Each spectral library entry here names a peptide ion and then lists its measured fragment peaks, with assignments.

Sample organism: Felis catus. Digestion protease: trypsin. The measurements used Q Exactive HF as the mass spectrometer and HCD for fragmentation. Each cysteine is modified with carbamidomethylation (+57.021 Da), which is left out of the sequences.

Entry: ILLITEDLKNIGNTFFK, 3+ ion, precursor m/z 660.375
-----
101.071: 4
110.072: 16
115.086: 2
116.071: 2
120.081: 47 (immonium F)
129.102: 43 (y1-H2O)
130.086: 12 (y1-NH3)
136.076: 15
141.102: 2
142.123: 2
147.113: 21 (y1)
158.093: 3
159.076: 3
159.091: 5
171.113: 4 (int(IG))
175.119: 16
183.113: 3
183.149: 5
187.071: 3
187.144: 3 (int(IT-CO))
197.128: 2 (int(IT-H2O))
199.180: 100 (a2)
200.138: 3 (int(NI-CO))
201.123: 5 (int(DL-CO))
213.086: 2 (int(TE-H2O))
215.140: 10 (int(IT))
217.133: 4
221.127: 3 (y3++)
227.175: 50 (b2)
228.135: 3 (int(NI))
229.118: 4 (int(DL))
231.097: 5 (int(TE))
242.186: 3 (int(LK))
243.136: 2
245.125: 2
249.122: 3 (int(TF))
251.148: 2
255.108: 2
271.142: 3
294.181: 14 (y2)
328.161: 2
339.202: 3
340.258: 5 (b3)
346.124: 25 (int(TED))
441.251: 3 (y3)
459.207: 4 (int(ITED))
492.288: 16
527.282: 2
549.916: 2
572.287: 3
628.308: 4
645.333: 12
656.337: 3 (y5)
713.361: 15 (y6)
763.902: 3 (y13++)
826.438: 5 (y7)
835.920: 3
872.441: 3
891.963: 4
940.480: 15 (y8)
951.462: 3
981.495: 3
-----
Certainty: very high